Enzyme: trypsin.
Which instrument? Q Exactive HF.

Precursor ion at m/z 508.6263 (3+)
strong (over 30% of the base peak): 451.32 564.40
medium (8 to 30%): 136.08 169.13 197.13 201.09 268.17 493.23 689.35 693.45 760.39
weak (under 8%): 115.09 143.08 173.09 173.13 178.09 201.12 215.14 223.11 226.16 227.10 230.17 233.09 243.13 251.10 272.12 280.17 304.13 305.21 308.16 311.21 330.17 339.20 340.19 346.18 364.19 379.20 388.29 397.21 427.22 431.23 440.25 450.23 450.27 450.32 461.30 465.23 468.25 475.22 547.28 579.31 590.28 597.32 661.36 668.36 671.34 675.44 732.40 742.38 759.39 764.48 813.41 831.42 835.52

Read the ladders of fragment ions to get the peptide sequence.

The neutral mass of the precursor (m/z 508.6263, 3+) is 1522.857 Da.

y ions: C-terminus first, starting mass water plus a proton (19.018):
y1 451.32: +432.30 = K(+304.21)
y2 564.40: +113.08 = L/I
y3 693.45: +129.05 = E
y4 764.48: +71.03 = A
y5 835.52: +71.04 = A
MH+ exceeds the last y ion by 688.34, corresponding to unidentified residues

From a start of one proton (1.007), the b ions read from the N-terminal end:
b2 251.10: +250.09 = a mass that would fit S + Y
b3 364.19: +113.09 = L/I
b4 493.23: +129.04 = E
b5 590.28: +97.05 = P
b6 689.35: +99.07 = V
b7 760.39: +71.04 = A
b8 831.42: +71.03 = A
Taking water and the last b ion from MH+ leaves 674.43 = unidentified residues

The steps fix [250.09]LEPVAAELK(tmtpro), where a mass stands for residues that they leave open. I and L are not distinguished.

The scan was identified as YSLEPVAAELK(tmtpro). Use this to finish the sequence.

250.09 = YS (calculated 250.095)
Whole peptide: calculated 1522.857 Da, measured 1522.857.

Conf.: 0.99
Peak identities: 115.09 [internal AA-CO]; 136.08 [imm Y]; 143.08 [internal AA]; 169.13 [internal PV-CO]; 173.09 [internal AE-CO]; 173.13 [internal SL-CO]; 197.13 [internal PV]; 201.09 [internal AE]; 201.12 [internal SL]; 215.14 [internal LE-CO]; 223.11 [a2]; 226.16 [y1^2]; 227.10 [internal EP]; 233.09 [b2-H2O]; 243.13 [internal LE]; 251.10 [b2]; 268.17 [internal PVA]; 272.12 [internal AAE]; 305.21 [whole tag]; 330.17 [internal SLE]; 339.20 [internal PVAA]; 340.19 [internal LEP]; 346.18 [b3-H2O]; 364.19 [b3]; 397.21 [internal EPVA]; 427.22 [internal SLEP]; 451.32 [y1]; 465.23 [a4]; 468.25 [internal PVAAE]; 475.22 [b4-H2O]; 493.23 [b4]; 564.40 [y2]; 590.28 [b5]; 661.36 [a6]; 671.34 [b6-H2O]; 675.44 [y3-H2O]; 689.35 [b6]; 693.45 [y3]; 732.40 [a7]; 742.38 [b7-H2O]; 760.39 [b7]; 764.48 [y4]; 813.41 [b8-H2O]; 831.42 [b8]; 835.52 [y5]